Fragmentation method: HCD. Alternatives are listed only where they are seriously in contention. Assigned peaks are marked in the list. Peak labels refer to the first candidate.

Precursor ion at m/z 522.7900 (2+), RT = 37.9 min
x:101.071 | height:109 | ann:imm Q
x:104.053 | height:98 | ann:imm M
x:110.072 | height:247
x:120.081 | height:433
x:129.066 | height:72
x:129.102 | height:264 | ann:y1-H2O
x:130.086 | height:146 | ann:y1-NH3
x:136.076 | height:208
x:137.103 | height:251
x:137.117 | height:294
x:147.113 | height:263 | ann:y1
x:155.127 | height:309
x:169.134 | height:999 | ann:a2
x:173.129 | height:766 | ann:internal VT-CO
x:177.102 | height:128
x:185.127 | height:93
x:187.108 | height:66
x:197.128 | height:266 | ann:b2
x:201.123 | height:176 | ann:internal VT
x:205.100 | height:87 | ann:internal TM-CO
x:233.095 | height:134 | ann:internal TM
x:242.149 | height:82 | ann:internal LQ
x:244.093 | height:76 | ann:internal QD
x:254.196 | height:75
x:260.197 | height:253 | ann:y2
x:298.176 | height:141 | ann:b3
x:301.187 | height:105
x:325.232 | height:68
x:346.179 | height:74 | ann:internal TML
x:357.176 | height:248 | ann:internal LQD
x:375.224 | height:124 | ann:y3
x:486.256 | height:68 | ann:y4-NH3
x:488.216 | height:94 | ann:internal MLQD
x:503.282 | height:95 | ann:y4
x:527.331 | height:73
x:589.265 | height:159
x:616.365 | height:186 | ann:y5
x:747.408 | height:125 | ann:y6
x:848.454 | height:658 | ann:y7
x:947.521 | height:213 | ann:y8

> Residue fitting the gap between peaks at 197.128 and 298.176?
Gap: 101.048 | Match: threonine (T) | Residue mass: 101.048

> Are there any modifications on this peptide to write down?
No, nothing to report.

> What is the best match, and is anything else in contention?
PVTMLQDIK (0.99)

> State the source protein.
Rac GTPase-activating protein 1 (RACGAP1, Q9H0H5), residues 514 to 522.

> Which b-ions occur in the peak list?
b2 and b3.

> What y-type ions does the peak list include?
y1, y2, y3, y4, y5, y6, y7 and y8.

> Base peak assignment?
The ion a2 accounts for m/z 169.134: the first 2 residues (PV), charge 1+, minus CO.